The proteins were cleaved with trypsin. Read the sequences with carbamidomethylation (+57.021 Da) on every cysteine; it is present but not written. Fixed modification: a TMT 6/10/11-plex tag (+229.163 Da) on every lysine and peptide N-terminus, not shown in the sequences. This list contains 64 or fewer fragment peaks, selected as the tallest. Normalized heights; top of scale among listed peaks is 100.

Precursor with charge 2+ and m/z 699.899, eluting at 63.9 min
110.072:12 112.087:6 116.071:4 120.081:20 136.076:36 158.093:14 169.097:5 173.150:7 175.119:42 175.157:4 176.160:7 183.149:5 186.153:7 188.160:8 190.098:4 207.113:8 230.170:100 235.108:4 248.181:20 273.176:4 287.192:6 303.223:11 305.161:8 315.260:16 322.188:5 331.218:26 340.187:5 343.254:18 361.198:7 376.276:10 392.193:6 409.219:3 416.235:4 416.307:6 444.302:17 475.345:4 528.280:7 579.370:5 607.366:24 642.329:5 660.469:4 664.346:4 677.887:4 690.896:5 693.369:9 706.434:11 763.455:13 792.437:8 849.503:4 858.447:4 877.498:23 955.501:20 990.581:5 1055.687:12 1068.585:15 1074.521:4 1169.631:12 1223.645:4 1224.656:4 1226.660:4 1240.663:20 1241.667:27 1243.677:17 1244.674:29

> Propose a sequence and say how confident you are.
TIYVGNLSFR (prob. 99%)

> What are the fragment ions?
Imm-R-NH3 112.087; Imm-F 120.081; Imm-Y 136.076; y1-NH3+ 158.093; y1+ 175.119; int SF-CO 207.113; cleaved tag 230.170; int SF 235.108; a1+ 303.223; y2-NH3+ 305.161; y2+ 322.188; b1+ 331.218; y3-NH3+ 392.193; y3+ 409.219; a2+ 416.307; b2+ 444.302; a3+ 579.370; b3+ 607.366; p-H2O++ 690.896; y6+ 693.369; b4+ 706.434; b5+ 763.455; y7+ 792.437; a6+ 849.503; b6+ 877.498; y8+ 955.501; b7+ 990.581; y9+ 1068.585

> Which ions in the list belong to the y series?
y1, y2, y3, y6, y7, y8 and y9.

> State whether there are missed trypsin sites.
It has none.

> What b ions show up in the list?
b1, b2, b3, b4, b5, b6 and b7.

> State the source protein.
RNA-binding region RNP-1 (Synpcc7942_1999, Q31LP0), residues 2 to 11; it is shared, with other genes numbering 1.